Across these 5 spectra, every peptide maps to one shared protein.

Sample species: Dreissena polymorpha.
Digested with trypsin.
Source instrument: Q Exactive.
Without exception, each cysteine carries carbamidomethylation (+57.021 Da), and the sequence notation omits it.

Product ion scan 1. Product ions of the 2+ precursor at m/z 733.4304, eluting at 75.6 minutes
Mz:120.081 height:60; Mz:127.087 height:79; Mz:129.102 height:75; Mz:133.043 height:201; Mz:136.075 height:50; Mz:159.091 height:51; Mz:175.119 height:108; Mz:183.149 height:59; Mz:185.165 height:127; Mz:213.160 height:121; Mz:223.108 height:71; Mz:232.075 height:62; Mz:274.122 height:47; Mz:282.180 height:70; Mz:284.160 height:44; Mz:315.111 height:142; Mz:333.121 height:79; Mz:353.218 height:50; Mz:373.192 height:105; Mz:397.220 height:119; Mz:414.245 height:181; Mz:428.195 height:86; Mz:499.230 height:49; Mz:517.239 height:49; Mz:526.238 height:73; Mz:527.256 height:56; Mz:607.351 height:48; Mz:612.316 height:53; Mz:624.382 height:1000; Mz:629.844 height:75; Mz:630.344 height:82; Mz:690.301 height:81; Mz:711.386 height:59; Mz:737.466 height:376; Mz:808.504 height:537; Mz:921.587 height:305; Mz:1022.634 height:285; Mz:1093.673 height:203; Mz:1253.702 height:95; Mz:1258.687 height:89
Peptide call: VLCATLAIPIPAAR (0.99)
Fragment assignments:
y1 175.119
y4 414.245
y6 624.382
y7 737.466
y8 808.504
y9 921.587
y10 1022.634
y11 1093.673
y12 1253.702
b2 213.160
b3 373.192
y4-NH3 397.220
y6-NH3 607.351
b7-H2O 711.386
a2 185.165
CA internal 232.075
LC internal 274.122
AIP internal 282.180
CAT-H2O internal 315.111
CAT internal 333.121
IPAA internal 353.218
Imm-C(cam) 133.043

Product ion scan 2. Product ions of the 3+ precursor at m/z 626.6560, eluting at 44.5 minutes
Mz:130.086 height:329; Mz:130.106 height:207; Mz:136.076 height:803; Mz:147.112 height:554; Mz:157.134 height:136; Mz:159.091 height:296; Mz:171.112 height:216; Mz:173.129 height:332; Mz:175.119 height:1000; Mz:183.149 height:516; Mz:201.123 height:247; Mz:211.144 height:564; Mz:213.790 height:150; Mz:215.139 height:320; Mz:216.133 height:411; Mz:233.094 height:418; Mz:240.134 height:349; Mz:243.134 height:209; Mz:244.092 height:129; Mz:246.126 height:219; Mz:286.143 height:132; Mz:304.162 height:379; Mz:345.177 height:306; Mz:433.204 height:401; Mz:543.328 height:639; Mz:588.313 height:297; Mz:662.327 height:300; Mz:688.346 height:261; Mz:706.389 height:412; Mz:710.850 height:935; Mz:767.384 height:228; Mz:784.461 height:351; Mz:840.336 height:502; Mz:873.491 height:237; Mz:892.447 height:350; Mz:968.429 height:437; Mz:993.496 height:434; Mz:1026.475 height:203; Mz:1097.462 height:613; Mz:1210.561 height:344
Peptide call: SKELPLLEKEYDEER (0.99)
Fragment assignments:
y1 175.119
y2 304.162
y3 433.204
y6 840.336
y7 968.429
y8 1097.462
y9 1210.561
y10 2+ 662.327
y11 2+ 710.850
y12 2+ 767.384
b2 216.133
b3 345.177
LP-CO internal 183.149
LP internal 211.144
EL-CO internal 215.139
EL internal 243.134
Imm-Y 136.076

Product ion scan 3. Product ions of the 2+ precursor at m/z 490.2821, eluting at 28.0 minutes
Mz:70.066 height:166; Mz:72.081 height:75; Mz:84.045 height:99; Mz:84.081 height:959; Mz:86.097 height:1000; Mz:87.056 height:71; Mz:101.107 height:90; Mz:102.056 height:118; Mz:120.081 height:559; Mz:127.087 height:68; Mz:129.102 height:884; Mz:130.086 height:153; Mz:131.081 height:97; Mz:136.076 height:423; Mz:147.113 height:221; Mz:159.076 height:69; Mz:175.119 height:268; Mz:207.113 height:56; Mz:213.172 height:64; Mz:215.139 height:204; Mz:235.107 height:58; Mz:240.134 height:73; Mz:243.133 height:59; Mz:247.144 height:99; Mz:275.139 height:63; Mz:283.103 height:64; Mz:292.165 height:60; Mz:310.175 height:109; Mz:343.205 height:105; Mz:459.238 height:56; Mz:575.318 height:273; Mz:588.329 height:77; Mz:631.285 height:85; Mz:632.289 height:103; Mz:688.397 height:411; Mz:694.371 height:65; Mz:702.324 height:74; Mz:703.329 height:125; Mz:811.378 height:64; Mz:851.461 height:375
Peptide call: KYISLAER (0.99)
Fragment assignments:
y1 175.119
y5 575.318
y6 688.397
y7 851.461
b2 292.165
b2-NH3 275.139
a1 101.107
Imm-E-H2O 84.045
Imm-K-NH3 84.081
Imm-L/I 86.097
Imm-E 102.056
Imm-Y 136.076

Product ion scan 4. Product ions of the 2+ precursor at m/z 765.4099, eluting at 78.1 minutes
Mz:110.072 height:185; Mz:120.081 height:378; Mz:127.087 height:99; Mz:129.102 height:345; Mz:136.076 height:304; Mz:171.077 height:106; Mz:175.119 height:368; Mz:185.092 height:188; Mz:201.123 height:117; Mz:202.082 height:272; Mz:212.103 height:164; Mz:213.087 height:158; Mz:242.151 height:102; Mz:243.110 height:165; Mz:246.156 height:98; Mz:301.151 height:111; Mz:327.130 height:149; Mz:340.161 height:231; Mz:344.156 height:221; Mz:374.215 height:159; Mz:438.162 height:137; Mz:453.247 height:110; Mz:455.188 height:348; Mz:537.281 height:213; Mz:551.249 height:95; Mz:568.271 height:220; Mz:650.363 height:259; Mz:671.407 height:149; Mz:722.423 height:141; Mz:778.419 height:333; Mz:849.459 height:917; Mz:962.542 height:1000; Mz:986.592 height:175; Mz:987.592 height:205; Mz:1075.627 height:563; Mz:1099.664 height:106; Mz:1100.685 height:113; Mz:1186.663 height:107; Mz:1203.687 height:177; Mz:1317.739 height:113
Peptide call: DPNQLLAQLYAQR (0.99)
Fragment assignments:
y1 175.119
y3 374.215
y4 537.281
y5 650.363
y6 778.419
y7 849.459
y8 962.542
y9 1075.627
y10 1203.687
y11 1317.739
b2 213.087
b3 327.130
b4 455.188
b5 568.271
y10-NH3 1186.663
b4-NH3 438.162
b5-NH3 551.249
a2 185.092
PN internal 212.103
QL internal 242.151
NQ internal 243.110
PNQ internal 340.161
PNQL internal 453.247
Imm-Y 136.076

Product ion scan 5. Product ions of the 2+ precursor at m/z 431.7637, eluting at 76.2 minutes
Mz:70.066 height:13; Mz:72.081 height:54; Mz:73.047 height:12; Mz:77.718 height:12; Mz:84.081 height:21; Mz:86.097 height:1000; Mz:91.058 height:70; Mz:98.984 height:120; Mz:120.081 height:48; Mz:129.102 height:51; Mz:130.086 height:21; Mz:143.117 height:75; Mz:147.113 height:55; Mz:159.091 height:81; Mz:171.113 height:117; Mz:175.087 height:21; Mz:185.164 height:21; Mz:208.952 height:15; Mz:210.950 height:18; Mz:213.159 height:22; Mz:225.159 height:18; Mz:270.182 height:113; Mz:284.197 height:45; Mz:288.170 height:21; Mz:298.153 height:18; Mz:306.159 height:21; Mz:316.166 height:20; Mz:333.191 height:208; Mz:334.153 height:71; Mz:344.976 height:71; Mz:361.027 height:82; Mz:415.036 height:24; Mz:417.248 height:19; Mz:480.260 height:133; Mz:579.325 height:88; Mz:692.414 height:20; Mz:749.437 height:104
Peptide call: LGLVFWK (0.99)
Fragment assignments:
y1 147.113
y2 333.191
y3 480.260
y4 579.325
y5 692.414
y6 749.437
b2 171.113
b3 284.197
y1-H2O 129.102
y1-NH3 130.086
y2-NH3 316.166
a2 143.117
LV-CO internal 185.164
LV internal 213.159
GLV internal 270.182
FW-CO internal 306.159
FW internal 334.153
GLVF internal 417.248
Imm-V 72.081
Imm-K-NH3 84.081
Imm-L/I 86.097
Imm-F 120.081
Imm-W 159.091

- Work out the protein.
  Eukaryotic translation initiation factor 3 subunit A (DPMN_164992, A0A9D4EW33).

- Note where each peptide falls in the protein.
  KYISLAER (92-99), LGLVFWK (279-285), VLCATLAIPIPAAR (322-335), DPNQLLAQLYAQR (537-549), SKELPLLEKEYDEER (707-721).

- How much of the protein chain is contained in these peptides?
  They cover 4% of the protein, 57 of its 1299 residues.